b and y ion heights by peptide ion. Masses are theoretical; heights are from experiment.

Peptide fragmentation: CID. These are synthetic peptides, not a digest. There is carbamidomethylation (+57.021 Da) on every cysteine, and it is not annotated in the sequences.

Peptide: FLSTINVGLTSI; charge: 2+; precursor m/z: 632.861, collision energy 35
- 219.134 | 11 y2
- 261.160 | 8 b2
- 320.182 | 16 y3
- 348.192 | 3 b3
- 433.266 | 3 y4
- 449.239 | 4 b4
- 490.287 | 66 y5
- 562.324 | 52 b5
- 589.356 | 37 y6
- 676.366 | 20 b6
- 703.398 | 100 y7
- 775.435 | 56 b7
- 816.483 | 5 y8
- 832.456 | 3 b8
- 917.530 | 5 y9
- 945.540 | 23 b9
- 1004.562 | 7 y10
- 1046.588 | 16 b10
- 1117.646 | 3 y11
- 1133.620 | 5 b11

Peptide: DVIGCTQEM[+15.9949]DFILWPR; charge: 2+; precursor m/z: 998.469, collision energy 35
- 385.208 | 2 b4
- 458.251 | 100 y3
- 545.239 | 3 b5
- 571.335 | 68 y4
- 646.286 | 2 b6
- 684.419 | 28 y5
- 774.345 | 3 b7
- 806.368 | 5 y12^2+
- 831.488 | 11 y6
- 834.879 | 14 y13^2+
- 891.421 | 45 y14^2+
- 903.388 | 7 b8
- 940.955 | 3 y15^2+
- 946.515 | 12 y7
- 1050.423 | 5 b9
- 1093.550 | 15 y8
- 1165.450 | 7 b10
- 1222.593 | 19 y9
- 1312.518 | 15 b11
- 1350.651 | 12 y10
- 1425.603 | 40 b12
- 1451.699 | 17 y11
- 1538.687 | 73 b13
- 1611.729 | 4 y12
- 1668.751 | 7 y13
- 1724.766 | 91 b14

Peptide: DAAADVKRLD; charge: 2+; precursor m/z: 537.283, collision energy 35
- 187.071 | 16 b2
- 247.129 | 2 y2
- 258.108 | 28 b3
- 315.700 | 9 y5^2+
- 329.146 | 10 b4
- 373.214 | 9 y6^2+
- 403.230 | 18 y3
- 408.732 | 35 y7^2+
- 414.222 | 13 b8^2+
- 444.173 | 61 b5
- 470.764 | 40 b9^2+
- 479.769 | 100 y9^2+
- 531.325 | 14 y4
- 543.241 | 3 b6
- 630.393 | 37 y5
- 671.336 | 1 b7
- 745.420 | 42 y6
- 816.457 | 26 y7
- 827.437 | 5 b8
- 887.495 | 8 y8

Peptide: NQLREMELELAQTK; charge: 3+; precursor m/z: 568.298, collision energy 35
- 243.109 | 18 b2
- 248.160 | 22 y2
- 256.651 | 1 b4^2+
- 280.674 | 3 y5^2+
- 321.172 | 2 b5^2+
- 345.195 | 4 y6^2+
- 356.193 | 6 b3
- 376.219 | 17 y3
- 386.692 | 6 b6^2+
- 401.737 | 21 y7^2+
- 447.256 | 60 y4
- 451.213 | 31 b7^2+
- 466.258 | 2 y8^2+
- 507.755 | 48 b8^2+
- 512.294 | 8 b4
- 531.779 | 5 y9^2+
- 560.340 | 79 y5
- 572.277 | 10 b9^2+
- 596.300 | 1 y10^2+
- 628.819 | 63 b10^2+
- 641.337 | 7 b5
- 664.337 | 39 b11^2+
- 674.350 | 19 y11^2+
- 689.383 | 53 y6
- 728.367 | 16 b12^2+
- 730.893 | 100 y12^2+
- 772.377 | 11 b6
- 778.891 | 11 b13^2+
- 794.922 | 3 y13^2+
- 802.467 | 24 y7
- 901.420 | 26 b7
- 931.509 | 7 y8
- 1014.504 | 7 b8
- 1143.546 | 5 b9

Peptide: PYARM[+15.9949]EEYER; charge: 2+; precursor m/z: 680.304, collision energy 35
- 467.225 | 100 y3
- 596.267 | 67 y4
- 893.382 | 67 b7
- 1185.488 | 33 b9

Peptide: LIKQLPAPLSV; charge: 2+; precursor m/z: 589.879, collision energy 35
- 205.118 | 9 y2
- 227.175 | 11 b2
- 355.270 | 6 b3
- 415.255 | 100 y4
- 431.281 | 6 b8^2+
- 476.795 | 3 y9^2+
- 483.329 | 16 b4
- 486.292 | 11 y5
- 487.823 | 12 b9^2+
- 531.340 | 33 b10^2+
- 533.337 | 3 y10^2+
- 583.345 | 74 y6
- 596.413 | 37 b5
- 693.466 | 10 b6
- 696.429 | 13 y7
- 764.503 | 85 b7
- 824.488 | 17 y8
- 861.556 | 3 b8
- 952.583 | 76 y9
- 974.640 | 26 b9
- 1061.672 | 1 b10
- 1065.667 | 2 y10

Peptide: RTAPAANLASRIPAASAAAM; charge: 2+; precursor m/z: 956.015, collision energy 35
- 292.133 | 2 y3
- 329.193 | 6 b3
- 426.246 | 2 b4
- 497.283 | 6 b5
- 523.277 | 4 y11^2+
- 555.312 | 33 b11^2+
- 568.320 | 11 b6
- 611.854 | 6 b12^2+
- 660.381 | 6 b13^2+
- 672.359 | 6 y14^2+
- 682.363 | 20 b7
- 689.329 | 20 y8
- 695.899 | 7 b14^2+
- 731.418 | 13 b15^2+
- 774.934 | 20 b16^2+
- 791.922 | 2 y17^2+
- 795.447 | 20 b8
- 802.413 | 22 y9
- 810.452 | 17 b17^2+
- 845.971 | 35 b18^2+
- 866.484 | 28 b9
- 877.965 | 4 y19^2+
- 881.490 | 100 b19^2+
- 1045.546 | 11 y11
- 1109.617 | 9 b11
- 1116.583 | 17 y12
- 1222.702 | 4 b12
- 1229.667 | 13 y13
- 1343.710 | 7 y14
- 1414.747 | 7 y15
- 1582.837 | 19 y17
- 1653.874 | 15 y18
- 1754.922 | 15 y19

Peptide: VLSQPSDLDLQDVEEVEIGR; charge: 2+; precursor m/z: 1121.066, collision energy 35
- 345.224 | 6 y3
- 428.250 | 5 b4
- 474.267 | 30 y4
- 525.303 | 1 b5
- 573.336 | 12 y5
- 612.335 | 2 b6
- 702.378 | 15 y6
- 727.362 | 6 b7
- 815.402 | 2 y14^2+
- 831.421 | 35 y7
- 840.446 | 7 b8
- 907.444 | 100 y16^2+
- 930.489 | 16 y8
- 955.473 | 9 b9
- 971.474 | 12 y17^2+
- 1014.990 | 25 y18^2+
- 1045.516 | 36 y9
- 1068.557 | 10 b10
- 1071.532 | 4 y19^2+
- 1173.575 | 27 y10
- 1196.616 | 8 b11
- 1286.659 | 24 y11
- 1311.643 | 7 b12
- 1401.686 | 36 y12
- 1410.711 | 9 b13
- 1514.770 | 16 y13
- 1539.754 | 6 b14
- 1629.797 | 6 y14
- 1668.796 | 3 b15
- 1716.829 | 3 y15
- 1767.865 | 9 b16
- 1813.881 | 53 y16
- 1896.907 | 4 b17

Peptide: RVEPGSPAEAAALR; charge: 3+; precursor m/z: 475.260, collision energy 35
- 175.119 | 4 y1
- 251.161 | 2 y5^2+
- 288.203 | 14 y2
- 313.666 | 6 b6^2+
- 315.682 | 5 y6^2+
- 359.240 | 28 y3
- 362.193 | 9 b7^2+
- 385.219 | 16 b3
- 397.711 | 16 b8^2+
- 399.727 | 100 y8^2+
- 430.277 | 45 y4
- 443.243 | 6 y9^2+
- 462.233 | 39 b9^2+
- 497.751 | 51 b10^2+
- 501.314 | 37 y5
- 520.280 | 7 y11^2+
- 533.270 | 53 b11^2+
- 539.294 | 9 b5
- 568.788 | 31 b12^2+
- 625.330 | 7 b13^2+
- 626.326 | 60 b6
- 630.357 | 23 y6
- 634.336 | 2 y13^2+
- 701.394 | 8 y7
- 794.416 | 7 b8
- 798.447 | 6 y8
- 923.458 | 2 b9

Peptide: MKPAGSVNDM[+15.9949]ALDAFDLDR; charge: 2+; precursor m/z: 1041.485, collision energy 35
- 403.230 | 6 y3
- 518.257 | 4 y4
- 665.325 | 4 y5
- 671.354 | 2 b7
- 736.362 | 23 y6
- 785.397 | 1 b8
- 851.389 | 10 y7
- 900.424 | 11 b9
- 911.917 | 100 y17^2+
- 954.429 | 1 b18^2+
- 964.473 | 5 y8
- 975.965 | 4 y18^2+
- 1035.510 | 1 y9
- 1118.497 | 6 b11
- 1182.546 | 13 y10
- 1231.581 | 3 b12
- 1297.573 | 4 y11
- 1346.608 | 10 b13
- 1411.616 | 8 y12
- 1417.645 | 1 b14
- 1510.684 | 2 y13
- 1564.713 | 2 b15
- 1597.716 | 2 y14
- 1654.738 | 3 y15
- 1679.740 | 4 b16
- 1822.828 | 3 y17
- 1907.851 | 2 b18

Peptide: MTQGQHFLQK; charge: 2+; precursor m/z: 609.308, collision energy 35
- 233.095 | 8 b2
- 275.171 | 13 y2
- 361.154 | 5 b3
- 388.255 | 26 y3
- 418.175 | 8 b4
- 493.264 | 39 y8^2+
- 535.324 | 61 y4
- 536.256 | 21 b9^2+
- 543.788 | 79 y9^2+
- 546.234 | 21 b5
- 672.383 | 55 y5
- 683.293 | 26 b6
- 800.441 | 16 y6
- 830.361 | 34 b7
- 857.463 | 100 y7
- 943.445 | 53 b8
- 985.521 | 21 y8
- 1071.504 | 58 b9
- 1086.569 | 5 y9

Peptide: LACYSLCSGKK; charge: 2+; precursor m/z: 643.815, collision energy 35
- 275.208 | 1 y2
- 332.229 | 2 y3
- 345.159 | 12 b3
- 419.261 | 6 y4
- 471.739 | 1 y8^2+
- 508.222 | 2 b4
- 551.755 | 100 y9^2+
- 579.292 | 16 y5
- 587.273 | 37 y10^2+
- 595.254 | 2 b5
- 692.376 | 13 y6
- 708.339 | 2 b6
- 779.408 | 41 y7
- 942.471 | 35 y8
- 1012.423 | 1 b9
- 1102.502 | 16 y9
- 1140.518 | 7 b10
- 1173.539 | 1 y10

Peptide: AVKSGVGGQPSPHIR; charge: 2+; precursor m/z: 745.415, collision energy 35
- 288.203 | 7 y2
- 299.208 | 4 b3
- 328.690 | 4 b8^2+
- 386.240 | 4 b4
- 392.719 | 10 b9^2+
- 425.262 | 1 y3
- 443.261 | 4 b5
- 446.243 | 2 y8^2+
- 474.754 | 4 y9^2+
- 522.315 | 31 y4
- 524.288 | 5 y10^2+
- 533.288 | 2 b12^2+
- 542.330 | 11 b6
- 552.799 | 6 y11^2+
- 596.315 | 11 y12^2+
- 599.351 | 10 b7
- 601.817 | 4 b13^2+
- 609.347 | 10 y5
- 656.373 | 15 b8
- 658.359 | 6 b14^2+
- 660.363 | 48 y13^2+
- 706.399 | 100 y6
- 709.897 | 15 y14^2+
- 784.431 | 31 b9
- 834.458 | 9 y7
- 881.484 | 2 b10
- 891.480 | 16 y8
- 948.501 | 53 y9
- 968.516 | 14 b11
- 1047.569 | 11 y10
- 1104.591 | 22 y11
- 1191.623 | 28 y12
- 1202.628 | 1 b13
- 1315.712 | 14 b14
- 1319.718 | 2 y13